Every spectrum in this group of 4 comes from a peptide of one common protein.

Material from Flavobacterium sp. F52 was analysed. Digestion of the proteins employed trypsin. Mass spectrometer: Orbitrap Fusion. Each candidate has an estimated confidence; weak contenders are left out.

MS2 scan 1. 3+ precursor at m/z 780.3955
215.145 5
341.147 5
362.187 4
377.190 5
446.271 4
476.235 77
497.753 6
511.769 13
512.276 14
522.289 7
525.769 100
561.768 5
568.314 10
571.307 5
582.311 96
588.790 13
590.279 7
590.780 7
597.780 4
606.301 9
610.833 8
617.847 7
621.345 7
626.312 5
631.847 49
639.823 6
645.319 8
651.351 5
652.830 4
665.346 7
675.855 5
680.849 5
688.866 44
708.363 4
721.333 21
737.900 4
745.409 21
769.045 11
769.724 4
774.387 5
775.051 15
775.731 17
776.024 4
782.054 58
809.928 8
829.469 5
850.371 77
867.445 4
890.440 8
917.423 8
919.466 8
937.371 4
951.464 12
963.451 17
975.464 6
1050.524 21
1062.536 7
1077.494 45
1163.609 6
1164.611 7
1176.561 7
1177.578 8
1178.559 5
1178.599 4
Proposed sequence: RLHDVSQDVIVNIEDC[+57.0215]GTLR (firm)
Annotated peaks: 525.769 -> b9^2, 582.311 -> b10^2, 850.371 -> y7, 476.235 -> b8^2, 631.847 -> b11^2, 1077.494 -> y9, 688.866 -> b12^2, 745.409 -> b13^2, 1050.524 -> b9, 721.333 -> y6, 963.451 -> y8, 588.790 -> y10^2, 951.464 -> b8, 606.301 -> y5, 809.928 -> b14^2, 1164.611 -> b10 isotope, 621.345 -> b5, 1176.561 -> y10, 1163.609 -> b10, 774.387 -> prec-H2O^3, 446.271 -> y4, 867.445 -> b15^2

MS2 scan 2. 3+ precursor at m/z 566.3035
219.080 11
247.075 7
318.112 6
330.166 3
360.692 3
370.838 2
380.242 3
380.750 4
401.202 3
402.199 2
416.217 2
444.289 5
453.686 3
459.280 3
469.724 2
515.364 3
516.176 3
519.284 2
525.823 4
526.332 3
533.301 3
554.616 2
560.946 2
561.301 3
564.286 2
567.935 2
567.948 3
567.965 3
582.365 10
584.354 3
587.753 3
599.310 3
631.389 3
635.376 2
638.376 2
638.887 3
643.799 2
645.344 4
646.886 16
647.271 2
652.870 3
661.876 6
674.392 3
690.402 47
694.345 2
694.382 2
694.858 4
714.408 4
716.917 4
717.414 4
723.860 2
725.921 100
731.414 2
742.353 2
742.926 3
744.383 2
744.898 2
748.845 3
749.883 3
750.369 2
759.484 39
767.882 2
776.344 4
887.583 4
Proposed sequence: DMASELYKPFVIRK (firm)
Annotated peaks: 725.921 -> y12^2, 690.402 -> y11^2, 759.484 -> y6, 646.886 -> y10^2, 219.080 -> a2, 582.365 -> y9^2, 247.075 -> b2, 318.112 -> b3, 444.289 -> y7^2, 717.414 -> y12-NH3^2, 525.823 -> y8^2, 887.583 -> y7, 716.917 -> y12-H2O^2, 515.364 -> y4, 401.202 -> internal-ASEL, 330.166 -> internal-SEL, 516.176 -> b5-H2O, 380.242 -> y6^2, 469.724 -> b8^2, 638.376 -> y10-NH3^2, 647.271 -> b6

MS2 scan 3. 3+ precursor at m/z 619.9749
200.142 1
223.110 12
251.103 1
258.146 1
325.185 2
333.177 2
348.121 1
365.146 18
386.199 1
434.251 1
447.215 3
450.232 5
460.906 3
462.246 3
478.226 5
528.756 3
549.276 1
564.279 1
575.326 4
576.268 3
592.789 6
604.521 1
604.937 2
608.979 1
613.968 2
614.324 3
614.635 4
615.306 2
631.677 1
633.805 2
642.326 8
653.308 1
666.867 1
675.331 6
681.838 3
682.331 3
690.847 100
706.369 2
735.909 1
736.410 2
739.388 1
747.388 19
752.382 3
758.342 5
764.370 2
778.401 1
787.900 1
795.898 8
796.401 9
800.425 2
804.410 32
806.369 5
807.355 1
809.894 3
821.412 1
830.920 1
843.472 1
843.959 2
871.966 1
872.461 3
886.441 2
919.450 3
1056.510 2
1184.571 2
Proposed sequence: SYNLPVGAHLMVENGEK (firm)
Annotated peaks: 690.847 -> y13^2, 804.410 -> y15^2, 747.388 -> y14^2, 365.146 -> b3, 223.110 -> a2, 796.401 -> y15-NH3^2 isotope, 795.898 -> y15-NH3^2, 642.326 -> y12^2, 592.789 -> y11^2, 675.331 -> y6, 806.369 -> y7, 450.232 -> a4, 478.226 -> b4, 575.326 -> internal-PVGAHL, 681.838 -> y13-H2O^2, 528.756 -> y9^2, 462.246 -> internal-PVGAH, 682.331 -> y13-NH3^2, 919.450 -> y8, 576.268 -> y5, 447.215 -> y4, 1184.571 -> y11, 1056.510 -> y9, 706.369 -> b13^2, 325.185 -> internal-NLP, 633.805 -> y12-NH3^2, 333.177 -> y3, 613.968 -> prec-H2O^3, 564.279 -> y10^2, 348.121 -> b3-NH3, 258.146 -> y2-H2O, 251.103 -> b2

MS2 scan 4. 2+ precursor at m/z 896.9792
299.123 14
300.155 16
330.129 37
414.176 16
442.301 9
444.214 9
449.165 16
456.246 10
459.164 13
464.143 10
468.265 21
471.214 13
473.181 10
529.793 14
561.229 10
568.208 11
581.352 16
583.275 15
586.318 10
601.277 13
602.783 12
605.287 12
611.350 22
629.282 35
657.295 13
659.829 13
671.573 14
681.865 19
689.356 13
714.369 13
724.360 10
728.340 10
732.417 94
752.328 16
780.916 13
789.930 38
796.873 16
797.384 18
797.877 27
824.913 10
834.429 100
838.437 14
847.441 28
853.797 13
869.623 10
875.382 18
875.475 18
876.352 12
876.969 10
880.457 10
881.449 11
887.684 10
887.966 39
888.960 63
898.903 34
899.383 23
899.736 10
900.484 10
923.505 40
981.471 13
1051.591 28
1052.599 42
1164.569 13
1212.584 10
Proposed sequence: VDDLEGLKENVIVGHR (firm)
Annotated peaks: 732.417 -> y13^2, 923.505 -> y8, 887.966 -> prec-H2O^2, 789.930 -> y14^2, 330.129 -> b3, 629.282 -> b6, 847.441 -> y15^2, 1051.591 -> y9, 611.350 -> y11^2, 468.265 -> y4, 581.352 -> y5, 300.155 -> internal-LEG, 838.437 -> y15-H2O^2, 780.916 -> y14-H2O^2, 981.471 -> b9-H2O, 601.277 -> a6, 456.246 -> internal-ENVI, 724.360 -> b7-H2O

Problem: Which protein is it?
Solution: DNA-directed RNA polymerase subunit beta' (rpoC, A0A444W0W1, Flavobacterium anhuiense).

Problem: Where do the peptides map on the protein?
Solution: DMASELYKPFVIRK (413-426), RLHDVSQDVIVNIEDCGTLR (835-854), SYNLPVGAHLMVENGEK (1126-1142), VDDLEGLKENVIVGHR (1409-1424).

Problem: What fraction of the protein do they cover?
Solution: Covered residues: 67/1457 (5%).